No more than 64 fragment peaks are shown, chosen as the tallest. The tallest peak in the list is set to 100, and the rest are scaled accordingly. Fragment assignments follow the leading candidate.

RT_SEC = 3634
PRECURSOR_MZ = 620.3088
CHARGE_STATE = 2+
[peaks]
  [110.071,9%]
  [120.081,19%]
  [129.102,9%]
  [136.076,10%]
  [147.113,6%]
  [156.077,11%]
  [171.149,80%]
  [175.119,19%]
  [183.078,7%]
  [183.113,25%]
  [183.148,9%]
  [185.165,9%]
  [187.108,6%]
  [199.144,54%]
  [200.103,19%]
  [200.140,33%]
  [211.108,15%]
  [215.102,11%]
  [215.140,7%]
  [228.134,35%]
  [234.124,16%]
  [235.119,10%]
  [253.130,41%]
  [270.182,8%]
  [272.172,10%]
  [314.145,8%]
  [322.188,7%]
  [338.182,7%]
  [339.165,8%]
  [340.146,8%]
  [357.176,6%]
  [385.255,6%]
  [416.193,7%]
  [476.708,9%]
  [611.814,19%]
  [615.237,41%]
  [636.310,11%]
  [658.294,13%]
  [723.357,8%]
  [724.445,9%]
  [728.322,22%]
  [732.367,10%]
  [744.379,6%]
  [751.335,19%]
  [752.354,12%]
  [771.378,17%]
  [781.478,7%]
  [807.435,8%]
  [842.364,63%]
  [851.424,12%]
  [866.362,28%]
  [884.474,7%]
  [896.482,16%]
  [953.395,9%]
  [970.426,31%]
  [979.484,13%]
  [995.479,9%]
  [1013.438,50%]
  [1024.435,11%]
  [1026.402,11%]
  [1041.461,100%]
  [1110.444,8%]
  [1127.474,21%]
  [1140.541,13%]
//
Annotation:
m/z 175.119: y1
m/z 338.182: y2
m/z 615.237: y4
m/z 728.322: y5
m/z 842.364: y6
m/z 970.426: y7
m/z 1041.461: y8
m/z 199.144: b2
m/z 270.182: b3
m/z 953.395: y7-NH3
m/z 1024.435: y8-NH3
m/z 171.149: a2
m/z 200.103: int(AQ)
m/z 200.140: int(NI-CO)
m/z 228.134: int(NI)
m/z 314.145: int(AQN)
m/z 136.076: immonium Y
Call: VVAQNIC(mmts)QYR [fairly confident, 90%]
Error: +10.5 ppm
Explained intensity: 48%
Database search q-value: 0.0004
Order not fixed by the main ion series: C7-Q8

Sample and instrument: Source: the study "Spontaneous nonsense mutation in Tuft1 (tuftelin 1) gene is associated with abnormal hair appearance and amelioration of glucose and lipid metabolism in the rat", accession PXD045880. Species of origin: Rattus norvegicus. Digestion: trypsin. Which instrument and fragmentation? Orbitrap Exploris 480 and HCD.